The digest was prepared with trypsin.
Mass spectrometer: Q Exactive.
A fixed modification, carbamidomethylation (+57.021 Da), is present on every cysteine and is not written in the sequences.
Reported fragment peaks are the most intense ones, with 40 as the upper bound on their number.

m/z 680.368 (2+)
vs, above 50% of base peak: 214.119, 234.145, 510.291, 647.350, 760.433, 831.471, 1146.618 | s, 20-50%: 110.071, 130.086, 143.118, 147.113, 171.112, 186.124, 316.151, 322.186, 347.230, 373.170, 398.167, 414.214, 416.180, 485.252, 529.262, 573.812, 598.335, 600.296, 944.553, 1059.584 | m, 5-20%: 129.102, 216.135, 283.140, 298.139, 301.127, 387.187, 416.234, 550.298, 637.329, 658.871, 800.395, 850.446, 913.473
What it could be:
1. (+43.01)-GLSDLAIHYLSK, good, 85%
Mods: carbamylation on the N-terminus
Molecular formula: C61H98N16O19
Neutral mass: 1358.721 Da
Order not shown by the fragments: G1-L2
Fragment ions:
ion	m/z
y1	147.113
y2	234.145
y3	347.230
y4	510.291
y5	647.350
y6	760.433
y7	831.471
y7²⁺	416.234
y8	944.553
y9	1059.584
y10	1146.618
y10²⁺	573.812
b2	214.119
b4	416.180
b5	529.262
b6	600.296
b8	850.446
y1-H2O	129.102
y1-NH3	130.086
y2-H2O	216.135
b3-H2O	283.140
b4-H2O	398.167
a2	186.124
int LSD-H2O	298.139
int HY	301.127
int LSD	316.151
int AIH	322.186
int SDLA	387.187
int IHY	414.214
int AIHY	485.252
imm(H)	110.071